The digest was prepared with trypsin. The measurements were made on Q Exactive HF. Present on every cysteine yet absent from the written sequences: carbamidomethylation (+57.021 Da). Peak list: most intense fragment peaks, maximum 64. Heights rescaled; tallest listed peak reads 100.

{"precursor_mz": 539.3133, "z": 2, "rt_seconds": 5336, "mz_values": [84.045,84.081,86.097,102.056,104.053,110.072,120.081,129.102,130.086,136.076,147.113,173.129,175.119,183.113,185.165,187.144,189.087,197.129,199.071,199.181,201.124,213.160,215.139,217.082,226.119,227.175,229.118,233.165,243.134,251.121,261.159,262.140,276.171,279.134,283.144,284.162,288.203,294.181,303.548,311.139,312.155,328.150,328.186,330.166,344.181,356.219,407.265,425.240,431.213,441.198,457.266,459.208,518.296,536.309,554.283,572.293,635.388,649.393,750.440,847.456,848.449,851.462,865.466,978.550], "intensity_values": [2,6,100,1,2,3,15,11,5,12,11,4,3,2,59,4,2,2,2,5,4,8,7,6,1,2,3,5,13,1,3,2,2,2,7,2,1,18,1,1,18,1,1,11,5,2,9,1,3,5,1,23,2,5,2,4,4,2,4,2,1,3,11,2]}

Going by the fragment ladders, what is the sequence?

The precursor m/z of 539.3133 at charge 2+ translates to a neutral mass of 1076.612 Da.

The y ions, taken from the C-terminus, build up from water plus a proton (19.018):
y1 147.113: +128.095 = K
y2 294.181: +147.068 = F
y3 407.265: +113.084 = L/I
y4 536.309: +129.044 = E
y5 649.393: +113.084 = L/I
y6 750.440: +101.047 = T
y7 865.466: +115.026 = D
y8 978.550: +113.084 = L/I
Step from the final y ion to the whole peptide (MH+): 99.07 = V

b ladder as read from the N-terminus, with a proton (1.007) as the base:
b2 213.160: +212.153 = a gap, perhaps L/I + V
b3 328.186: +115.026 = D

Peptide: VIDTLEIFK | calculated mass: 1076.612 Da. These steps cannot tell L from I.

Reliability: secure, 99%
What each peak is: 84.045 is Imm-E-H2O, 84.081 is Imm-K-NH3, 86.097 is Imm-L/I, 102.056 is Imm-E, 120.081 is Imm-F, 129.102 is y1-H2O, 130.086 is y1-NH3, 147.113 is y1, 185.165 is a2, 187.144 is internal TL-CO, 189.087 is internal DT-CO, 197.129 is internal TL-H2O, 199.071 is internal DT-H2O, 201.124 is internal ID-CO, 213.160 is b2, 215.139 is internal TL, 217.082 is internal DT, 229.118 is internal ID, 233.165 is internal IF-CO, 243.134 is internal LE, 261.159 is internal IF, 276.171 is y2-H2O, 294.181 is y2, 312.155 is internal IDT-H2O, 328.186 is b3, 330.166 is internal IDT, 344.181 is internal TLE, 356.219 is internal LEI, 407.265 is y3, 457.266 is internal TLEI, 459.208 is internal DTLE, 518.296 is y4-H2O, 536.309 is y4, 649.393 is y5, 750.440 is y6, 847.456 is y7-H2O, 865.466 is y7, 978.550 is y8